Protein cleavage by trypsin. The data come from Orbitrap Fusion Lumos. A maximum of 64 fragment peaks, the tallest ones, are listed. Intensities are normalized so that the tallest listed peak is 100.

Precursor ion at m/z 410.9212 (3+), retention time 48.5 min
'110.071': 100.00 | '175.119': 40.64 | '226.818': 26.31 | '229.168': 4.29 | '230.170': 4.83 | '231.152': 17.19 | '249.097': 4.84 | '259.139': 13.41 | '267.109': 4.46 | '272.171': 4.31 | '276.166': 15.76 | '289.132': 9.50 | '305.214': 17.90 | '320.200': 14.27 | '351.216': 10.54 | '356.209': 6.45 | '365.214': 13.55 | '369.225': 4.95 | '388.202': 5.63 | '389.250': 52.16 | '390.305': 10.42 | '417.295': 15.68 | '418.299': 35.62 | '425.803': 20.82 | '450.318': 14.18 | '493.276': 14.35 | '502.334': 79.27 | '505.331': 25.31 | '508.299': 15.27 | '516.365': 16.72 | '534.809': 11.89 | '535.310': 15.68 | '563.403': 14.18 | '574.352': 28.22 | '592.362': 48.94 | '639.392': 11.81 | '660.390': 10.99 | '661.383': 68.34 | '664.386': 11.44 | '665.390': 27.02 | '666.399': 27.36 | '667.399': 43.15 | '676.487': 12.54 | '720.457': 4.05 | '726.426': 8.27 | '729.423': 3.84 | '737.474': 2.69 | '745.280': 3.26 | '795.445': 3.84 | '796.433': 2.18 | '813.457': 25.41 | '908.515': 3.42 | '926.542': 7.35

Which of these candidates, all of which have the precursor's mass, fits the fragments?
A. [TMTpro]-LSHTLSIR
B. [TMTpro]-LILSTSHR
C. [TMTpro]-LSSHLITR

Answer: C

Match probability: 99%
Fragment ions:
110.071  H immonium
502.334  y(4)
389.250  y(3)
592.362  b(3)
175.119  y(1)
418.299  b(1)
574.352  b(3)-H2O
813.457  y(7)
505.331  b(2)
305.214  cleaved tag
276.166  y(2)
320.200  y(5)²⁺
365.214  b(4)²⁺
259.139  y(2)-NH3
639.392  y(5)
390.305  a(1)
726.426  y(6)
356.209  b(4)-H2O²⁺
795.445  y(7)-H2O
729.423  b(4)
796.433  y(7)-NH3